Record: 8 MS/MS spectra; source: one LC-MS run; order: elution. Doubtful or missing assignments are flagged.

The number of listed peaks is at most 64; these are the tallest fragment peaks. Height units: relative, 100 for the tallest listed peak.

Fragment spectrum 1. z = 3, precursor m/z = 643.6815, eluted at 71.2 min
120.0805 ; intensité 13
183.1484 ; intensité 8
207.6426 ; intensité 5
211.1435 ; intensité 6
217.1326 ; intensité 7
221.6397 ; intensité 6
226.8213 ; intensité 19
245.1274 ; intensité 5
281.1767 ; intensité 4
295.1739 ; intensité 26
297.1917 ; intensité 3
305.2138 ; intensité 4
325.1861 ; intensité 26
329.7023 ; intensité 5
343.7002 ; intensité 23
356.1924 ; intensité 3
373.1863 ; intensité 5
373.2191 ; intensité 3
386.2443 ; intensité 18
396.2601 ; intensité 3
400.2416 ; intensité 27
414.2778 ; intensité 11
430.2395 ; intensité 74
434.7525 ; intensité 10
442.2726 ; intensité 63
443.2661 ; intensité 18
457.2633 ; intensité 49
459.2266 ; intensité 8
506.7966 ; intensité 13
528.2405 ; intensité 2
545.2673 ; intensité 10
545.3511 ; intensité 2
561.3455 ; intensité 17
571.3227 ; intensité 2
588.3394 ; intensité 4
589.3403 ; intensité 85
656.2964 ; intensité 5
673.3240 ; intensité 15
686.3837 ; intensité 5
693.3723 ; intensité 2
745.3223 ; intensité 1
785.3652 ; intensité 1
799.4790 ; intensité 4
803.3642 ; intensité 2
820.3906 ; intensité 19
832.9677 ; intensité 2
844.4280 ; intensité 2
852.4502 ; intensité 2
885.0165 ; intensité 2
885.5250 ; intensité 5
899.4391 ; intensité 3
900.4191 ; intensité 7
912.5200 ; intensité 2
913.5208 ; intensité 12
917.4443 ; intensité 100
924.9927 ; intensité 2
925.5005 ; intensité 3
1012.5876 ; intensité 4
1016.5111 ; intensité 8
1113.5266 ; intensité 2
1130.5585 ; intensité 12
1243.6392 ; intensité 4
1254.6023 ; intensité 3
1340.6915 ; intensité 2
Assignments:
120.0805 imm F
183.1484 int. PL-CO
211.1435 int. PL
217.1326 int. FP-CO
221.6397 b(1)++
245.1274 int. FP
295.1739 b(2)++
305.2138 tag ion
325.1861 int. PLN
343.7002 b(3)++
356.1924 y(3)-NH3
373.1863 int. PFQ
373.2191 y(3)
400.2416 b(4)++
414.2778 a(1)
430.2395 y(4)
442.2726 b(1)
457.2633 b(5)++
459.2266 y(8)++
506.7966 b(6)++
528.2405 y(5)-NH3
545.2673 y(5)
561.3455 a(2)
589.3403 b(2)
656.2964 y(6)-NH3
673.3240 y(6)
799.4790 b(4)
803.3642 y(7)-NH3
820.3906 y(7)
885.5250 a(5)
899.4391 y(8)-H2O
900.4191 y(8)-NH3
913.5208 b(5)
917.4443 y(8)
1012.5876 b(6)
1016.5111 y(9)
1113.5266 y(10)-NH3
1130.5585 y(10)
1243.6392 y(11)
1340.6915 y(12)
ID: [+304.2071]-HFPLNVPFQN[+0.9840]GPTR
Assignment confidence: 0.99
Modifications: a TMTpro tag on the N-terminus and deamidation on N10
Monoisotopic mass: 1928.0229 Da
Bond coverage: 11 of 13

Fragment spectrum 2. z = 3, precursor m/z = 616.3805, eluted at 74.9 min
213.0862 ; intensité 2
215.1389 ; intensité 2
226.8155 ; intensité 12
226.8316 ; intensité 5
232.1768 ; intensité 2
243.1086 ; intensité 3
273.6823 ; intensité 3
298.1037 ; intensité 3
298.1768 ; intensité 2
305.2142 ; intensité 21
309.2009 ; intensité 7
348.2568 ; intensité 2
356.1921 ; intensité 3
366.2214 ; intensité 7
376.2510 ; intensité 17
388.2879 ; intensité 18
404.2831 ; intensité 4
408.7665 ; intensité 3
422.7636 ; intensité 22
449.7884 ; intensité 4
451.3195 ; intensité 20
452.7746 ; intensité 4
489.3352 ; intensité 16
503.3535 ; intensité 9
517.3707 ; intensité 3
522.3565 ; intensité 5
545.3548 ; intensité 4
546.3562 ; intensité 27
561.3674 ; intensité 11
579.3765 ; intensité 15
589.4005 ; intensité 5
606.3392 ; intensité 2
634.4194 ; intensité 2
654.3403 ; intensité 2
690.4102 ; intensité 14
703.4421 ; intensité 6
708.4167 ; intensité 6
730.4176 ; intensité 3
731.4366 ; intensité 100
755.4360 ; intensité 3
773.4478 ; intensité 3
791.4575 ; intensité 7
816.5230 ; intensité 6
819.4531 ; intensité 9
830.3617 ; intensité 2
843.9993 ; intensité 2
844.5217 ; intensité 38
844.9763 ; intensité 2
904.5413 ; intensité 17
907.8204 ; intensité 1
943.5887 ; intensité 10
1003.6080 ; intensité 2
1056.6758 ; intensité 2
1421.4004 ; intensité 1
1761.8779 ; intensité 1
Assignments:
213.0862 int. T[-18.0106]E
243.1086 int. GAN
305.2142 tag ion
348.2568 a(1)
356.1921 int. LGAN
376.2510 b(1)
451.3195 y(1)
452.7746 y(6)++
489.3352 b(2)
522.3565 y(2)
546.3562 b(3)
561.3674 y(3)-H2O
579.3765 y(3)
690.4102 y(4)-H2O
703.4421 a(5)
708.4167 y(4)
731.4366 b(5)
773.4478 y(5)-H2O
791.4575 y(5)
816.5230 a(6)
844.5217 b(6)
904.5413 y(6)
943.5887 b(7)
1003.6080 y(7)
1056.6758 b(8)
ID: [+304.2071]-ALGANLVLT[-18.0106]EGAK[+304.2071]
Assignment confidence: 0.85
Competing matches: [+304.2071]-ALGANLVLTE[-18.0106]GAK[+304.2071] [0.05]
Positional isomers that this scan does not fully resolve.
Modifications: a TMTpro tag on the N-terminus, dehydration on T9 and a TMTpro tag on K13
Monoisotopic mass: 1846.1173 Da
Bond coverage: 11 of 12

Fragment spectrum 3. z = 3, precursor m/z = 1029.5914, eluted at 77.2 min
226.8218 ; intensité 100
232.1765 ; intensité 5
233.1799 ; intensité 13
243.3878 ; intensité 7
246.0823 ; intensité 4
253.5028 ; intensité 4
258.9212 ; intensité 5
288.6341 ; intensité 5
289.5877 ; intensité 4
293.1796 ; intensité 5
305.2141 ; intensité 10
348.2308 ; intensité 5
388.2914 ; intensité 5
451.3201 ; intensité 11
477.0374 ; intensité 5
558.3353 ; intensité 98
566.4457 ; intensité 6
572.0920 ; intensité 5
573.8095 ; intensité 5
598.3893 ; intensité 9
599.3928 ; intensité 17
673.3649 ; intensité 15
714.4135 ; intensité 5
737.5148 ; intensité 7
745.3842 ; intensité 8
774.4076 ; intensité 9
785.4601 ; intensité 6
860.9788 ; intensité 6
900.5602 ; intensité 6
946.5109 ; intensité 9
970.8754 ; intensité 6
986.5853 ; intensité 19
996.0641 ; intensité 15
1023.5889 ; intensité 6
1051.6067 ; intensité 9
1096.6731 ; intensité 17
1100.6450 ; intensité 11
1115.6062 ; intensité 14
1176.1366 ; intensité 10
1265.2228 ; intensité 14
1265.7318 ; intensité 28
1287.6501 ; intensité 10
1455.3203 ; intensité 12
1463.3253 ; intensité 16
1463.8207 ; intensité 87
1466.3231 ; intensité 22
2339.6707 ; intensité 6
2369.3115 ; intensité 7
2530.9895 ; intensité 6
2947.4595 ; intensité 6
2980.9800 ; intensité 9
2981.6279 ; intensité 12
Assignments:
305.2141 tag ion
558.3353 y(6)
673.3649 y(7)
737.5148 b(1)
774.4076 y(8)
900.5602 b(8)++
986.5853 b(10)++
996.0641 y(17)++
1023.5889 precursor-H2O+++
1096.6731 b(4)
1100.6450 b(12)++
1115.6062 y(11)
1265.2228 b(15)++
1265.7318 b(15)++ isotope
1287.6501 y(13)
ID: [+304.2071]-K[+304.2071]LMDSIAK[+304.2071]GDEVLTN[+0.9840]GGLVGR
Assignment confidence: 0.90
Modifications: a TMTpro tag on the N-terminus, a TMTpro tag on K1, a TMTpro tag on K8 and deamidation on N15
Monoisotopic mass: 3085.7627 Da
Bond coverage: 8 of 20

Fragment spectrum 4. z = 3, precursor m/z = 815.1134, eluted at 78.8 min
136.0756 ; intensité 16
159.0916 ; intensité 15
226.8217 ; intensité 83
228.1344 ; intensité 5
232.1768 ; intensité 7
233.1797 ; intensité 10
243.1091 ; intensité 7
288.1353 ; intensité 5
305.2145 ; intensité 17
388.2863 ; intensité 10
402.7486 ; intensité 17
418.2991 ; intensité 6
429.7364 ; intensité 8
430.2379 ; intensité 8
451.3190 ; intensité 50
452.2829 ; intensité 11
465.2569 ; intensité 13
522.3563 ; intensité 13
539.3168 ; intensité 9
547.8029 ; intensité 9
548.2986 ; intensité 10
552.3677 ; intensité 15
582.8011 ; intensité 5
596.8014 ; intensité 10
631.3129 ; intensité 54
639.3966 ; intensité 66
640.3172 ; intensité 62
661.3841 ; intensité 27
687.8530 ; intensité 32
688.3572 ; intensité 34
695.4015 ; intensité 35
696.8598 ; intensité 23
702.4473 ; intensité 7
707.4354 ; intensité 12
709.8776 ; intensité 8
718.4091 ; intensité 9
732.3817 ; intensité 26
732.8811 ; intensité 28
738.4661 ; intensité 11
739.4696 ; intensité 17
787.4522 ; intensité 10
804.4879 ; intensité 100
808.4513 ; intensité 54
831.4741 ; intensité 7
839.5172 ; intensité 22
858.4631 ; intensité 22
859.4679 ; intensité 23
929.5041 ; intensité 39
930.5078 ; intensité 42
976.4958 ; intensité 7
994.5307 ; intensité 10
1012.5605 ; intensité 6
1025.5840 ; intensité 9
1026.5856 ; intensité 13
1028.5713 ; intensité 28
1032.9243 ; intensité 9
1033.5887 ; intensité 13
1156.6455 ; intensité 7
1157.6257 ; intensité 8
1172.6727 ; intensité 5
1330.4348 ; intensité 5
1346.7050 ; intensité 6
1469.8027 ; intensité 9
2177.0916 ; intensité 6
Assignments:
136.0756 imm Y
305.2145 tag ion
451.3190 y(1)
452.2829 b(1)
539.3168 b(2)
552.3677 y(2)
639.3966 y(3)
695.4015 b(4)
738.4661 y(4)
739.4696 y(4) isotope
839.5172 y(5)
858.4631 b(5)
859.4679 b(5) isotope
929.5041 b(6)
930.5078 b(6) isotope
1025.5840 y(7)
1026.5856 y(7) isotope
1028.5713 b(7)
1156.6455 b(8)
ID: [+304.2071]-FSVGYAVQNFDATVSTK[+304.2071] isolated at M+1
Assignment confidence: 0.98
Modifications: a TMTpro tag on the N-terminus and a TMTpro tag on K17
Monoisotopic mass: 2441.3088 Da
Bond coverage: 13 of 16

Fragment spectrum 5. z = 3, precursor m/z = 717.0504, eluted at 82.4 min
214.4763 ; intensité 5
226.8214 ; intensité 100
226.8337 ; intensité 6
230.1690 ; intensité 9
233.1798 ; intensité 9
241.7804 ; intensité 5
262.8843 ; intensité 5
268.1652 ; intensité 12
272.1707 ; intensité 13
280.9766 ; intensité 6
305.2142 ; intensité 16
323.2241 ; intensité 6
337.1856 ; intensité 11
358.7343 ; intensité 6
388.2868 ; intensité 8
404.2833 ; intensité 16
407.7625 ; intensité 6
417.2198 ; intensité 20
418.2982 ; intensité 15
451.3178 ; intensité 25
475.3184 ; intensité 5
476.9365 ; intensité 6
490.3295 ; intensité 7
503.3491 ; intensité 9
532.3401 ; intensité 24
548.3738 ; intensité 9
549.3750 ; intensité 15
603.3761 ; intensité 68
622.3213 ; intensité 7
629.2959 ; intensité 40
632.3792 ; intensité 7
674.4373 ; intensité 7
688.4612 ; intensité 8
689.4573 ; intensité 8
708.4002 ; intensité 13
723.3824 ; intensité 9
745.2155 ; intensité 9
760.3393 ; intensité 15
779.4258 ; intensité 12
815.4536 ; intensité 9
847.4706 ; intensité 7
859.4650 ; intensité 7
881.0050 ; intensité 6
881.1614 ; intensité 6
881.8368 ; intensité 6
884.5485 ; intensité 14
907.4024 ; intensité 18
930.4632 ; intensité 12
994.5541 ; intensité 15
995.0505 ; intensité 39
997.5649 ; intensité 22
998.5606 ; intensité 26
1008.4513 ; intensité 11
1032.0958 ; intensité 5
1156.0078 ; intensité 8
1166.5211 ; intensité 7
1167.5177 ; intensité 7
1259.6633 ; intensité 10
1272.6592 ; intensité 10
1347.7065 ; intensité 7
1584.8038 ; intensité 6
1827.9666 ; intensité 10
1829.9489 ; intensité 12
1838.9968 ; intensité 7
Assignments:
268.1652 int. PAV
305.2142 tag ion
417.2198 y(3)
532.3401 b(2)
603.3761 b(3)
629.2959 y(5)
760.3393 y(6)
884.5485 b(6)
907.4024 y(7)
1008.4513 y(8)
1166.5211 y(10)
1167.5177 y(10) isotope
1829.9489 b(15)-NH3
ID: [+304.2071]-NLAIPAVSATFMPN[+0.9840]NQR
Assignment confidence: 0.95
Modifications: a TMTpro tag on the N-terminus and deamidation on N14
Monoisotopic mass: 2148.1322 Da
Bond coverage: 9 of 16
Protein's organism: Bdellovibrio bacteriovorus

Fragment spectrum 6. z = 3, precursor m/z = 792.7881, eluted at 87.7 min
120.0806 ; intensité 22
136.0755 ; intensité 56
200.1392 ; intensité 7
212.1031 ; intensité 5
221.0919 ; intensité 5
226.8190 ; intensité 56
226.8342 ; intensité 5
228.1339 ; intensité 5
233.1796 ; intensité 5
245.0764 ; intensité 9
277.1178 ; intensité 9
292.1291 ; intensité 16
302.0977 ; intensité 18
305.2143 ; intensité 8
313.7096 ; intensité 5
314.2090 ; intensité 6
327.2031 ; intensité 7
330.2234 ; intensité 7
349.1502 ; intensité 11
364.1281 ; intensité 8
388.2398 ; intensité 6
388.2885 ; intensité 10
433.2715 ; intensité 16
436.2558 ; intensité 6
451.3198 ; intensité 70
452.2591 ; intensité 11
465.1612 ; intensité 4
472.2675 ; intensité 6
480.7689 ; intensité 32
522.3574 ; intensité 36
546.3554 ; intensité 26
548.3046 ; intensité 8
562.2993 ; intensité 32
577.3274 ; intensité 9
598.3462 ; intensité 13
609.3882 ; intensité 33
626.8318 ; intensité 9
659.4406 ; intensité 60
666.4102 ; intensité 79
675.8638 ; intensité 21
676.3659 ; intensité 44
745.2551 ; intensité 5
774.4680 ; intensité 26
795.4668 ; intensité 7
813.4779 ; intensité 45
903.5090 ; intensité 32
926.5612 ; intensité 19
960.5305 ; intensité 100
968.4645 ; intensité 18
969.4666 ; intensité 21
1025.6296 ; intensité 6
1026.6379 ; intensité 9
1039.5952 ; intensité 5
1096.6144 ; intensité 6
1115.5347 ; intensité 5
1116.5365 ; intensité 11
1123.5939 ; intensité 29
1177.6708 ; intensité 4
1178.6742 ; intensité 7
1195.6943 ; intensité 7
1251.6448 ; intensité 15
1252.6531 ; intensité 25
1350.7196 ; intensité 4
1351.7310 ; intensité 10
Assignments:
120.0806 imm F
136.0755 imm Y
200.1392 int. QV-CO
221.0919 int. GY
228.1339 int. QV
245.0764 int. DE
292.1291 int. YQ
302.0977 int. DEG
305.2143 tag ion
327.2031 int. QVV
349.1502 int. GYQ
433.2715 b(1)
451.3198 y(1)
465.1612 int. DEGY
522.3574 y(2)
546.3554 b(2)
609.3882 y(3)
659.4406 b(3)
666.4102 y(4)
774.4680 b(4)
795.4668 y(5)-H2O
813.4779 y(5)
903.5090 b(5)
926.5612 y(6)
960.5305 b(6)
1025.6296 y(7)
1026.6379 y(7) isotope
1123.5939 b(7)
1251.6448 b(8)
1252.6531 b(8) isotope
1350.7196 b(9)
1351.7310 b(9) isotope
ID: [+304.2071]-QLIDEGYQVVLFGSAK[+304.2071] isolated at M+1
Assignment confidence: 0.99
Modifications: a TMTpro tag on the N-terminus and a TMTpro tag on K16
Monoisotopic mass: 2374.3393 Da
Bond coverage: 15 of 15

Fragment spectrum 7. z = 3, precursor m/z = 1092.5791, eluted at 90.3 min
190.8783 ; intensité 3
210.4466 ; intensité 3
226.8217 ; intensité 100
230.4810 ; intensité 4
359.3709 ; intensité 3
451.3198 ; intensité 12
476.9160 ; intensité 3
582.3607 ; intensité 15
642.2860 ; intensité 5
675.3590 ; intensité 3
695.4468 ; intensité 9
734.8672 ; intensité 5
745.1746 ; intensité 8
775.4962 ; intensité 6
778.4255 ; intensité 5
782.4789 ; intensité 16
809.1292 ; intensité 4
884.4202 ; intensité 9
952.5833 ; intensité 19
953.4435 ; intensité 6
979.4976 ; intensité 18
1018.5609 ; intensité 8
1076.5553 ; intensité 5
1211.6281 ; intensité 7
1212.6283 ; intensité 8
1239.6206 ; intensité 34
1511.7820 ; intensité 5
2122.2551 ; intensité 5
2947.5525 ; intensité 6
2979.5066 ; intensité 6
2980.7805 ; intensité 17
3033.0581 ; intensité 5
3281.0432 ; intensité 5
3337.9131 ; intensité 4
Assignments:
451.3198 y(1)
582.3607 y(2)
695.4468 y(3)
778.4255 b(5)
782.4789 y(4)
952.5833 y(6)
979.4976 b(7)
1018.5609 y(16)++
1076.5553 b(8)
1211.6281 a(9)
1212.6283 a(9) isotope
1239.6206 b(9)
ID: [+304.2071]-ITGSDSNPYPPMSTQLESLGISIMK[+304.2071] isolated at M+1
Assignment confidence: 0.90
Modifications: a TMTpro tag on the N-terminus and a TMTpro tag on K25
Monoisotopic mass: 3273.7122 Da
Bond coverage: 9 of 24
Protein's organism: Bdellovibrio bacteriovorus

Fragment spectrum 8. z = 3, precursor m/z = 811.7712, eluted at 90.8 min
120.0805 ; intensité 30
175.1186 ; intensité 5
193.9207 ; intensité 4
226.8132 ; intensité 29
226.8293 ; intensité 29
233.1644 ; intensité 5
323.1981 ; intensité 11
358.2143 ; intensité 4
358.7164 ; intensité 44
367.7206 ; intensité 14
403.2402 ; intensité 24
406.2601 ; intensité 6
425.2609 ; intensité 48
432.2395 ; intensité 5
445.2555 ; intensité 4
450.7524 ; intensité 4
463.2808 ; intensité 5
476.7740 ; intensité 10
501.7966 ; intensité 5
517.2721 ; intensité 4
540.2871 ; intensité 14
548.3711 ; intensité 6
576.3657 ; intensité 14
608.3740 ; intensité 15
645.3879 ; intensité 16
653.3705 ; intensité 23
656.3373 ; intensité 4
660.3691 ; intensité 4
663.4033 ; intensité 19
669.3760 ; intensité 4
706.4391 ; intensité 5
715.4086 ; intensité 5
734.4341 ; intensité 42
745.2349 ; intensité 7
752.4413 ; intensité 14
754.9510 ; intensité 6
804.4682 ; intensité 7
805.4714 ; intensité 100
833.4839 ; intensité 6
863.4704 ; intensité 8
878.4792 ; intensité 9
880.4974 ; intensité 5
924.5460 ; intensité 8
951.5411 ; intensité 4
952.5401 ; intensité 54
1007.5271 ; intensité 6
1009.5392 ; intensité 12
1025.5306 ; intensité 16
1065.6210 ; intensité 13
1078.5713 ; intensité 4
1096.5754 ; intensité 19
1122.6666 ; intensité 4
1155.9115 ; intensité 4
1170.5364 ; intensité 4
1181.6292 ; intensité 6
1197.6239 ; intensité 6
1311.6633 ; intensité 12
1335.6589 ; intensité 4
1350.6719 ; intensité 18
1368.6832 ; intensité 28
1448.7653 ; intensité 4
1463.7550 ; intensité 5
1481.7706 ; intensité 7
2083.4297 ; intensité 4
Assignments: nothing assigned
ID: no confident match

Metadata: The digesting enzyme was trypsin. MS/MS acquired on Orbitrap Fusion Lumos.